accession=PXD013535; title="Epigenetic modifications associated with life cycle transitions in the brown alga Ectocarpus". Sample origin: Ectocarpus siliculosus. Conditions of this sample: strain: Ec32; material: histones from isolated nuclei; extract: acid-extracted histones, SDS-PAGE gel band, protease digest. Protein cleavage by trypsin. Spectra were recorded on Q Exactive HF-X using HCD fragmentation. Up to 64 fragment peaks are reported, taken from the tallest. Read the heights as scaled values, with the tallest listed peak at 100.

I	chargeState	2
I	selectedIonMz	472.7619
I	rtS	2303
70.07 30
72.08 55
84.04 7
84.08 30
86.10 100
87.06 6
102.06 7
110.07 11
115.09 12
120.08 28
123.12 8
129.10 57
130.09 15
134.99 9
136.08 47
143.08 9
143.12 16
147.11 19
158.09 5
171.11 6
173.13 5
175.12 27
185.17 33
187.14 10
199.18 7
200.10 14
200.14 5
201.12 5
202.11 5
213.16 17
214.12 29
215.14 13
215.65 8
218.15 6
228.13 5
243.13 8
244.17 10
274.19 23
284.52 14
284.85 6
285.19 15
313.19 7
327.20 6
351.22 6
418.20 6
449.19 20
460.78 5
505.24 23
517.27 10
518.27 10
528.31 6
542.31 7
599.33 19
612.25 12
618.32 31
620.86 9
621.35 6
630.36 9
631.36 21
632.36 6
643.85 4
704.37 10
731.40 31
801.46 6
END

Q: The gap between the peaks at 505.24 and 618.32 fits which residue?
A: The distance between the peaks is 113.08, which fits the residue mass of leucine or isoleucine (L/I), 113.08.

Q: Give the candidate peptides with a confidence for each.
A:
* VNLLSGGER, 0.99

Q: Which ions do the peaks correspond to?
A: y1 = 175.12, y4 = 418.20, y5 = 505.24, y6 = 618.32, y7 = 731.40, b2 = 214.12, b3 = 327.20, y1-NH3 = 158.09, imm. V = 72.08, imm. E-H2O = 84.04, imm. L/I = 86.10, imm. N = 87.06, imm. E = 102.06

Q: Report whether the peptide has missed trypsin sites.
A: The peptide contains none.